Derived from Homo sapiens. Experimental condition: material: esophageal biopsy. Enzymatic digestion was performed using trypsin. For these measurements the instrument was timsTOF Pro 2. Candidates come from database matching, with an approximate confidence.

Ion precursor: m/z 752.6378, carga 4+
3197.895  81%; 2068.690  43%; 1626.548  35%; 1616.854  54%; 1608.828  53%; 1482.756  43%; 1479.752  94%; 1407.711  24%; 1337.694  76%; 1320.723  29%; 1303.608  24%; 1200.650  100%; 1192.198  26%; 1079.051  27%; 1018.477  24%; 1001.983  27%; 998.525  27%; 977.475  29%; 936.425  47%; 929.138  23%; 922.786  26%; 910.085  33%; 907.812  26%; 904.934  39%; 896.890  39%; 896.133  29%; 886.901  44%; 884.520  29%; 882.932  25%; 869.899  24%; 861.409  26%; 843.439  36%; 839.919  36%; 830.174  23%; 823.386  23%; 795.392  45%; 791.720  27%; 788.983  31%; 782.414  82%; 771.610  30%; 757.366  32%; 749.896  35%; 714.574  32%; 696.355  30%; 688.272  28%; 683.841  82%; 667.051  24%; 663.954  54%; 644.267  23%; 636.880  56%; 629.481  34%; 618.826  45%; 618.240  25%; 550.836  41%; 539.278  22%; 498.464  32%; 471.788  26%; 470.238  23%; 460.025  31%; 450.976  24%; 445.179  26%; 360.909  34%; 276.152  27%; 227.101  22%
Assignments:
276.152	y2
470.238	y13 3+
618.826	y11 2+
696.355	y13-NH3 2+
795.392	y15-H2O 2+
839.919	y16 2+
843.439	b8
1200.650	b11
1337.694	y12
1479.752	y14
Leading candidate: LISP(ox)ESTVMLLEAQAATGGIIDPHRN(deam)EK, 45%; alternatively LISPESTVM(ox)LLEAQAATGGIIDPHRN(deam)EK, 25%
Positional isomers that this scan does not fully resolve.